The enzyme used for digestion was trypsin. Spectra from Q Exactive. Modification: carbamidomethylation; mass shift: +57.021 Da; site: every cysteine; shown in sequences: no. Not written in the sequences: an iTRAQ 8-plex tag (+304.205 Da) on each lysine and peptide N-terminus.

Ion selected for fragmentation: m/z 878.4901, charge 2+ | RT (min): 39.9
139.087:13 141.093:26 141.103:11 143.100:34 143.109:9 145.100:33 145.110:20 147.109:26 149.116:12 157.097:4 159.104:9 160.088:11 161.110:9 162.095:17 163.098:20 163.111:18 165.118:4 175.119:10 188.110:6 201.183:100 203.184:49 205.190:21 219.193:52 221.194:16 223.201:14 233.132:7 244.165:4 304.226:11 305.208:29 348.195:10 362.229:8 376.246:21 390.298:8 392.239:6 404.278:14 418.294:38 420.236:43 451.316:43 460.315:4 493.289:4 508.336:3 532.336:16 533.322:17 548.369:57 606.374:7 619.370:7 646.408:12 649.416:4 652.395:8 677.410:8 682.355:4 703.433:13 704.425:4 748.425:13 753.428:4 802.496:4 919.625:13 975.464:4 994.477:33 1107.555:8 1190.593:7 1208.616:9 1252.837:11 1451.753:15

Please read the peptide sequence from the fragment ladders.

The precursor has m/z 878.4901 and charge 2+, which gives a neutral mass of 1754.966 Da.

y ladder (C-terminus first), start = water + proton (19.018):
y1 451.316: +432.298 = K(+304.21)
y2 548.369: +97.053 = P
y3 649.416: +101.047 = T
How far from the last y ion to MH+? 1106.56 = a stretch that the mass alone does not identify

b ions read from the N-terminal end; the starting point is a proton (1.007):
b1 418.294: +417.287 = L/I with the terminal +304.21
b2 532.336: +114.042 = N
b3 619.370: +87.034 = S
b? 994.477: +375.107 = a stretch that the mass alone does not identify
b? 1107.555: +113.078 = L/I
b? 1208.616: +101.061 = T
End of the b ladder to MH+ - H2O: 529.35 = possibly K(+304.21) + P (order not shown)

From these steps alone: LNS<375.107>LTPK. I and L are not distinguished.

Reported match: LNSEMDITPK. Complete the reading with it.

Gap 375.107 -> EMD (375.110)
Its calculated mass is 1754.970 Da, and the precursor gives 1754.966.

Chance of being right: 0.99
Fragment matches: 305.208 cleaved tag | 390.298 a1 | 418.294 b1 | 451.316 y1 | 532.336 b2 | 548.369 y2 | 619.370 b3 | 649.416 y3 | 994.477 b6 | 1107.555 b7 | 1190.593 b8-H2O | 1208.616 b8